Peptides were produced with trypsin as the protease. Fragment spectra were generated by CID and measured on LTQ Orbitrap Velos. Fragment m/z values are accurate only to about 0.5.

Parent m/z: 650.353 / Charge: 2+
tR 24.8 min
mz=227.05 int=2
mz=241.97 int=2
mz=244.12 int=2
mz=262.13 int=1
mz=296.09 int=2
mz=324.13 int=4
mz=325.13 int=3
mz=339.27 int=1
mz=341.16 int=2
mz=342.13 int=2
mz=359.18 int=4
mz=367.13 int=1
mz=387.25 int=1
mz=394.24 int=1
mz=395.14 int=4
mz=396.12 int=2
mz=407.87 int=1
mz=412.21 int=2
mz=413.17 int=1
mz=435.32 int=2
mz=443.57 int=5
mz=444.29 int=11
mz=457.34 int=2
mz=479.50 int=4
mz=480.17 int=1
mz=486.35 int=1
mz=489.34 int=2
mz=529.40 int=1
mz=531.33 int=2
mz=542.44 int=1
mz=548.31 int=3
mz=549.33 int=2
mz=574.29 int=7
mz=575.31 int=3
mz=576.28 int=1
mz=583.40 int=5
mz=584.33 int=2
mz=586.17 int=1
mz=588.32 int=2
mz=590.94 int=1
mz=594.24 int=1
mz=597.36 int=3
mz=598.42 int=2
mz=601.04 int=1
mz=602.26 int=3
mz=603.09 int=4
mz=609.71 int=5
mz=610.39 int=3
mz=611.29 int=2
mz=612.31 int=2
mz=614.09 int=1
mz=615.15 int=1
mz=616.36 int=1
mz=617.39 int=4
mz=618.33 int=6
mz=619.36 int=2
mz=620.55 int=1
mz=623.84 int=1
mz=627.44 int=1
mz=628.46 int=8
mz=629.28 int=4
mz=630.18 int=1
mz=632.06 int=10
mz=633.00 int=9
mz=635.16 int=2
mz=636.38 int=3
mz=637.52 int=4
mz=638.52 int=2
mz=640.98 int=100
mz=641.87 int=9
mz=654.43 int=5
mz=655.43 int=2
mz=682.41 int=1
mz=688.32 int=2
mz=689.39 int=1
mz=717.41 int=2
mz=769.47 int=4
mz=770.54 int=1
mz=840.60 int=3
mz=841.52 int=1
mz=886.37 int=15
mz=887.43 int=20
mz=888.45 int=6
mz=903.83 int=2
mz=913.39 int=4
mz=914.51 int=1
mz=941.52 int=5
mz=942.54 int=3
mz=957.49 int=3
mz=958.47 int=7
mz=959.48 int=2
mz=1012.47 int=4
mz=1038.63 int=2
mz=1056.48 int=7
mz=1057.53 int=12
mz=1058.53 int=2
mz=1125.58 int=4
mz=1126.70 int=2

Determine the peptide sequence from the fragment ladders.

For precursor m/z 650.353 and charge 2+: neutral mass 1298.691 Da.

Here is the y series, read from the C-terminus and starting from water plus a proton (19.018):
y(n) 583.40: +564.38 = an unread stretch
y(n) 654.43: +71.03 = A
y(n) 769.47: +115.04 = D
y(n) 840.60: +71.13 = A
y(n) 941.52: +100.92 = T
y(n) 1056.48: +114.96 = D
Gap from the last y ion to MH+: 243.22 = a mass that would fit D + K/Q, or E + N, or G + W, or R + S

b series, reading in from the N-terminus, initial value a proton (1.007):
b(n) 359.18: +358.17 = an unread stretch
b(n) 913.39: +554.21 = an unread stretch
b(n) 1012.47: +99.08 = V
b(n) 1125.58: +113.11 = L/I
Last b ion to MH+ minus water: 156.11 = R

b 913.39 plus y 583.40 differs from the neutral mass plus two protons by 196.08 = a mass that would fit P + V

Sequence with mass gaps: [243.22 Da]DTADA[196.08 Da]VLR. I and L are not distinguished.

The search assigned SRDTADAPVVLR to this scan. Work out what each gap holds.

Gap 243.22 -> SR (243.133)
Gap 196.08 -> PV (196.121)
The whole peptide comes to 1298.694 Da, against 1298.691 measured.

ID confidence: almost certain
What each peak is: b3 (359.18), y5 (583.40), y5 isotope (584.33), y6-H2O (636.38), prec-H2O++ (640.98), y6 (654.43), y6 isotope (655.43), y7 (769.47), y7 isotope (770.54), y8 (840.60), y8 isotope (841.52), b9 (913.39), b9 isotope (914.51), y9 (941.52), y9 isotope (942.54), b10 (1012.47), y10 (1056.48), b11 (1125.58), b11 isotope (1126.70)